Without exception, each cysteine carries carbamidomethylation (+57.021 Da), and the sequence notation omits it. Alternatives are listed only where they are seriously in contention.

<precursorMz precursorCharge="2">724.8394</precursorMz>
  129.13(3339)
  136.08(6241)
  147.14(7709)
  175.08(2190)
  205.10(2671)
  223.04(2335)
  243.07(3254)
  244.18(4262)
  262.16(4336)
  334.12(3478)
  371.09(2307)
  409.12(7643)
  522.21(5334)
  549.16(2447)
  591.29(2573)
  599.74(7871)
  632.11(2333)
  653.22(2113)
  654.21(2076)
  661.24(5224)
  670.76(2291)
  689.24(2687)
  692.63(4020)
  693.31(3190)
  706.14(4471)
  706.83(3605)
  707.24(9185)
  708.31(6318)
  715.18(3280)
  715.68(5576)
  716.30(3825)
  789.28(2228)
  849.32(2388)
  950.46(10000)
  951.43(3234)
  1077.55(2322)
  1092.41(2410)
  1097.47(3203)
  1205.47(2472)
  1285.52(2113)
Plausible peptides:
* YSTM[+15.9949]NQSVLFDK - confident
Precursor error: -0.7 ppm; Share of listed intensity explained: 47%; Bonds covered: 9 of 11; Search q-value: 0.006; Protein: ATPase family AAA domain-containing protein 2 (Atad2, G3X963); Residues: 162-173; Observed mass: 1447.664 Da; Order not fixed by the main ion series: N5-Q6, S7-V8
Annotated peaks: 129.13: y1-H2O, 147.14: y1, 223.04: a2, 262.16: y2, 334.12: b3-H2O, 409.12: y3, 522.21: y4, 549.16: y9++, 599.74: y10++, 708.31: y6, 715.68: precursor-H2O++, 950.46: y8, 951.43: y8 isotope, 1097.47: y9, 1285.52: y11

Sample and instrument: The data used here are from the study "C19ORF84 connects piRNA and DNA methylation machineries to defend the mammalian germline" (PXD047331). Species sampled: Mus musculus. Protease for the digest: trypsin. Recorded with HCD fragmentation (instrument: Orbitrap Fusion Lumos). Fragment masses are of low resolution, good to about 0.5 m/z.